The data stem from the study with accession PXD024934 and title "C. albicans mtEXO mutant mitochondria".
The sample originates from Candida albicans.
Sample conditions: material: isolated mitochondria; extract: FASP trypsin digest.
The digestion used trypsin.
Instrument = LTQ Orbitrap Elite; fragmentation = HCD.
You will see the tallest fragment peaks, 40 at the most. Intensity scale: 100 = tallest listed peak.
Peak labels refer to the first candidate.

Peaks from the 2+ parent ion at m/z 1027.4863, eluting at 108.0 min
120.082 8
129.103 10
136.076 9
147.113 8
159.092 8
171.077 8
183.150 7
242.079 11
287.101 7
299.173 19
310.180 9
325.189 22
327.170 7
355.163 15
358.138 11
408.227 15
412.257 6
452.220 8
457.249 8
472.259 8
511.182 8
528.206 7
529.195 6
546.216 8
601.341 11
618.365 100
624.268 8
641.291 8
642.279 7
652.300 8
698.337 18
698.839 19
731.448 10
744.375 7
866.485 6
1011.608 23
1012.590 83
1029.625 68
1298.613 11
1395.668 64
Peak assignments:
y(1) +K	147.113
y(2) +Y	310.180
y(3) +F	457.249
y(5) +TW	744.375
y(10)	1298.613
y(11) +P	1395.668
y(11)^2	698.337
b(6)	546.216
y(1)-H2O	129.103
b(2)-H2O	171.077
b(6)-H2O	528.206
b(6)-NH3	529.195
b(7)-H2O	641.291
b(7)-NH3	642.279
int GND	287.101
int PQE	355.163
int AGND	358.138
int PPQE	452.220
int PPQEAE	652.300
imm. F	120.082
imm. Y	136.076
imm. W	159.092
y(11)^2 13C	698.839
Rank 1: TSAGNDLPPQEAETWFYK
Chance of being right: 90%
Mods: none
Formula: C93H132N22O31
Precursor neutral mass: 2052.958 Da
Order taken from the database: T1-D6, P9-E13, T14-W15